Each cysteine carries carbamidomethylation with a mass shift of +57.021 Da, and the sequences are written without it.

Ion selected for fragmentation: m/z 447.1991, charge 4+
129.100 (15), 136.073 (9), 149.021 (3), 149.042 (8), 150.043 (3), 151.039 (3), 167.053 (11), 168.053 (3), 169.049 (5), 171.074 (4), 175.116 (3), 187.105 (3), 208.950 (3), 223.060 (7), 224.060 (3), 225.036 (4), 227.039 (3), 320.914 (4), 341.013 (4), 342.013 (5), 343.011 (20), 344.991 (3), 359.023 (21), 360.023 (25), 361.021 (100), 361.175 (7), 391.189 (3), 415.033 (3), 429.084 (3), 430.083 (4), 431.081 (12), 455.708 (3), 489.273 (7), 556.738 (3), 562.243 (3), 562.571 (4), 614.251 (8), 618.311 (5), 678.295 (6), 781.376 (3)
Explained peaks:
175.12,y1
361.18,y3
489.27,y4
618.31,y5
781.38,y6
391.19,y6²⁺
455.71,y7²⁺
556.74,y9²⁺
614.25,y10²⁺
678.30,y11²⁺
562.24,y14³⁺
136.07,imm(Y)
Putative peptide: TDDVKDSDEYEKGER (0.99)
Mods: none
Intensity explained: 17%
Bonds covered: 10 of 14

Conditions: The sample: organism: Nicotiana benthamiana. Digestion was done with trypsin. Which instrument and fragmentation? Orbitrap Exploris 480 and HCD.